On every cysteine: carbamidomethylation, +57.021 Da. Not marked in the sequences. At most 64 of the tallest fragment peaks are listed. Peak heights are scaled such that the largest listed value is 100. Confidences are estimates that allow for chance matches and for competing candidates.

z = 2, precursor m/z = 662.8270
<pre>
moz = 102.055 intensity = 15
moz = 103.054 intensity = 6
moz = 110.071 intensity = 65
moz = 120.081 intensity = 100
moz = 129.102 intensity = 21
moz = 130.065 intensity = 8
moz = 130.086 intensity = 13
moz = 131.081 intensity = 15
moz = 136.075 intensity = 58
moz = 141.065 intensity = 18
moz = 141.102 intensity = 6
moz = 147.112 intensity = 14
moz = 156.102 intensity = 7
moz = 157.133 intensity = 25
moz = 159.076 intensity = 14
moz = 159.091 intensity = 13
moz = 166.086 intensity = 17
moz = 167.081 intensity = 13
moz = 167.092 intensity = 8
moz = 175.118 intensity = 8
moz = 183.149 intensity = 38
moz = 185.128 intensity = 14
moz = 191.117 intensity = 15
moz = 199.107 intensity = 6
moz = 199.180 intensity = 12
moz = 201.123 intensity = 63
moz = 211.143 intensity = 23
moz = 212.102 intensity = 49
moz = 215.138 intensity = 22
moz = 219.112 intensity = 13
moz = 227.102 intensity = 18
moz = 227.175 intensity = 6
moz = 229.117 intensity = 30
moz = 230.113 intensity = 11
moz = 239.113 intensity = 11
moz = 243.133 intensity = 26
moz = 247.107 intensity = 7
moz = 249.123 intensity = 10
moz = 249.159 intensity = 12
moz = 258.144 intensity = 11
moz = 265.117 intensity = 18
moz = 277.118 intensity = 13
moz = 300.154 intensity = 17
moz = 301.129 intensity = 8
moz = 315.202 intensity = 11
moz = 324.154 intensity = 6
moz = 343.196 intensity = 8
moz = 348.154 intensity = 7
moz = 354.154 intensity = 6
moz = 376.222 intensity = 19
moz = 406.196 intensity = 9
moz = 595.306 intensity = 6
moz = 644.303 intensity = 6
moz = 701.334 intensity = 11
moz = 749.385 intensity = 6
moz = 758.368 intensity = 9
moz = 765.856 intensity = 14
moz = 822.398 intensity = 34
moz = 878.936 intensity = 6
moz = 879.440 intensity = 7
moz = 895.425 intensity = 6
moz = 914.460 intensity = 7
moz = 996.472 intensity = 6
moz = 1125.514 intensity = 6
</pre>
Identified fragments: 166.086 y1, 376.222 y3, 749.385 y6, 229.117 b2, 300.154 b3, 201.123 a2, 324.154 internal PEP, 348.154 internal AFE, 102.055 imm(E), 120.081 imm(F)
Candidates, best first:
#1 DIAFEFPEPLF: firm, 98%
Chemical formula: C66H89N11O18 | Monoisotopic mass: 1323.6387 Da | Mass error: +0.6 ppm | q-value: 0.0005 | Organism: Brugia malayi | Precursor neutral mass: 1323.639 Da | Stretches of unproven order: D1-I2, F4-E5, F6-E8, P9-L10
Apparently also in the isolation window: ASAILEYLETHYATFEK/3 at m/z 662.67, with 147.112 y1, 159.076 b2, 230.113 b3, 343.196 b4, 595.306 y5, 758.368 y6, 895.425 y7, 996.472 y8, 1125.514 y9

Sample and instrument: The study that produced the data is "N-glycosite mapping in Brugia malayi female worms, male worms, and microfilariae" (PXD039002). Organism(s): Brugia malayi. The sample: material: microfilariae; time: microfilariae; treatment: PNGase F deglycosylation in 18O water; extract: total tryptic peptides (no enrichment). Protein cleavage by trypsin. Precursors were fragmented using HCD; instrument: Q Exactive.